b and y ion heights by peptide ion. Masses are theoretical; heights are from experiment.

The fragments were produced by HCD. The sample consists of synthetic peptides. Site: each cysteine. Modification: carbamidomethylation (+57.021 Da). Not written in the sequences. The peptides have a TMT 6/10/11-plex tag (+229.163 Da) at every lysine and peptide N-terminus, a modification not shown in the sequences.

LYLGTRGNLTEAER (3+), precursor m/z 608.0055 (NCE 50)
175.119 100 y1
304.162 8 y2
343.254 73 b1
375.199 27 y3
467.290 2 b6²⁺
495.800 1 b7²⁺
504.241 10 y4
506.318 69 b2
523.273 1 y9²⁺
552.822 16 b8²⁺
602.307 1 y11²⁺
605.289 16 y5
609.364 2 b9²⁺
619.402 20 b3
676.423 19 b4
718.373 7 y6
724.409 1 b11²⁺
777.471 6 b5
832.416 4 y7
889.437 13 y8

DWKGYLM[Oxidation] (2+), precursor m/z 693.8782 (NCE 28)
166.053 17 y1
279.137 4 y2
345.197 34 b1
473.282 6 b4²⁺
531.276 5 b2
554.813 43 b5²⁺
611.355 100 b6²⁺
856.480 5 y5
1042.559 14 y6
1108.619 4 b5

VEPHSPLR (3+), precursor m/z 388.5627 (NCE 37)
175.119 50 y1
193.132 2 y3²⁺
288.203 6 y2
305.177 9 y5²⁺
329.239 54 b1
346.700 6 b4²⁺
353.703 2 y6²⁺
385.256 40 y3
390.216 4 b5²⁺
438.742 2 b6²⁺
458.281 100 b2
472.288 60 y4
555.334 35 b3
609.347 13 y5
692.393 1 b4
706.399 4 y6

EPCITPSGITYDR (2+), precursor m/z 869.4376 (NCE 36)
175.119 50 y1
290.146 2 y2
359.213 100 b1
453.209 2 y3
554.257 4 y4
616.296 15 b3
690.335 6 y12²⁺
724.362 2 y6
729.380 15 b4
811.394 2 y7
830.428 27 b5
908.447 37 y8
1009.495 19 y9
1014.513 2 b7
1071.534 8 b8
1122.579 13 y10
1184.618 4 b9
1282.610 8 y11
1285.666 1 b10
1379.662 93 y12
1563.756 9 b12

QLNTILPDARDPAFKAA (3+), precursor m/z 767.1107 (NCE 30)
358.229 6 b1
417.258 1 y6²⁺
471.313 3 b2
518.350 1 y3
552.822 2 y8²⁺
585.356 2 b3
588.340 100 y9²⁺
665.418 1 y4
676.398 3 b10²⁺
686.403 4 b4
694.380 3 y11²⁺
733.912 18 b11²⁺
736.456 1 y5
750.922 1 y12²⁺
799.488 6 b5
833.508 12 y6
857.988 1 y14²⁺
912.572 6 b6
915.010 2 y15²⁺
948.535 1 y7
971.552 3 y16²⁺
1124.651 15 b8

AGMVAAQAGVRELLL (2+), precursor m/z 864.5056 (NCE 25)
301.207 22 b1
358.229 6 b2
489.269 24 b3
588.338 21 b4
621.353 18 b11²⁺
643.414 7 y5
659.375 12 b5
685.874 14 b12²⁺
730.412 11 b6
742.416 37 b13²⁺
798.958 100 b14²⁺
858.471 16 b7
870.541 12 y8
929.508 8 b8
986.529 4 b9
998.599 5 y9
1069.636 15 y10
1085.598 6 b10
1140.674 18 y11
1239.742 11 y12
1370.741 3 b12
1427.804 12 y14

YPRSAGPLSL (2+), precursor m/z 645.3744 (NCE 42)
132.102 31 y1
219.134 52 y2
393.234 100 b1
402.732 8 b5²⁺
431.243 36 b6²⁺
479.769 71 b7²⁺
486.292 8 y5
490.286 5 b2
536.311 26 b8²⁺
557.329 4 y6
579.827 22 b9²⁺
644.361 5 y7
646.387 50 b3
733.419 4 b4
800.462 5 y8
804.457 5 b5
861.478 22 b6
897.515 44 y9
958.531 8 b7
1071.615 2 b8

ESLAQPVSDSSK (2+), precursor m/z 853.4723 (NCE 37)
359.213 34 b1
376.276 20 y1
446.245 43 b2
463.308 13 y2
474.764 2 y7²⁺
550.340 68 y3
559.329 52 b3
630.366 73 b4
665.367 12 y4
752.399 34 y5
758.425 87 b5
851.467 7 y6
855.477 4 b6
948.520 100 y7
954.546 9 b7
1041.578 3 b8
1076.578 8 y8
1147.616 16 y9
1156.605 12 b9
1243.637 2 b10
1260.700 4 y10
1330.669 2 b11
1347.732 8 y11

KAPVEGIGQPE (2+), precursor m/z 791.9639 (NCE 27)
148.060 1 y1
245.113 59 y2
492.318 8 b5²⁺
520.829 9 b6²⁺
577.371 17 b7²⁺
587.428 4 b1
605.882 16 b8²⁺
658.465 6 b2
669.911 100 b9²⁺
718.437 1 b10²⁺
854.586 2 b4
983.629 3 b5
1040.651 2 b6
1153.734 4 b7
1210.756 4 b8
1338.815 11 b9

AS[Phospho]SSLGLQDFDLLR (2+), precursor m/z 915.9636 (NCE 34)
175.119 81 y1
288.203 13 y2
301.207 49 b1
401.287 100 y3
468.206 9 b2
516.314 11 y4
663.382 72 y5
778.409 11 y6
812.375 8 b6
925.459 5 b7
1076.573 15 y9
1168.545 4 b9
1189.658 9 y10
1276.690 5 y11
1363.722 14 y12

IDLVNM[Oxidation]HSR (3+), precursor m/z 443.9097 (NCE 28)
175.119 6 y1
200.109 6 y3²⁺
262.151 16 y2
273.626 7 y4²⁺
330.648 15 y5²⁺
343.254 5 b1
380.182 6 y6²⁺
399.210 27 y3
436.724 8 y7²⁺
458.281 65 b2
546.245 11 y4
571.365 100 b3
578.305 1 b8²⁺
660.288 33 y5
670.434 25 b4
759.357 2 y6
784.477 12 b5
931.512 3 b6

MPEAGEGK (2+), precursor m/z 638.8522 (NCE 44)
361.211 100 b1
376.276 26 y1
433.297 69 y2
458.263 7 b2
562.340 12 y3
587.306 23 b3
619.361 38 y4
690.398 47 y5
715.365 7 b5
819.441 15 y6
844.407 10 b6
916.494 99 y7

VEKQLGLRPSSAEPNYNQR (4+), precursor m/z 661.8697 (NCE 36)
175.119 38 y1
303.178 6 y2
329.239 9 b1
396.193 19 y6²⁺
408.273 6 b3²⁺
417.220 7 y3
458.281 8 b2
461.634 35 b8³⁺
472.302 18 b4²⁺
528.845 16 b5²⁺
552.007 5 b11³⁺
557.355 22 b6²⁺
575.686 9 b12³⁺
580.284 13 y4
613.897 15 b7²⁺
618.700 100 b13³⁺
651.051 11 b14³⁺
689.065 48 b15³⁺
691.948 4 b8²⁺
694.327 16 y5
729.733 14 y17³⁺
743.419 9 b16³⁺
772.747 23 y18³⁺
781.434 18 b17³⁺
791.379 97 y6
794.895 10 y14²⁺
824.120 25 b18³⁺
851.437 13 y15²⁺
863.025 6 b12²⁺
915.466 12 y16²⁺
920.422 10 y7
927.546 38 b13²⁺
991.459 12 y8
1033.094 21 b15²⁺
1078.491 8 y9
1171.647 4 b17²⁺
1262.576 34 y11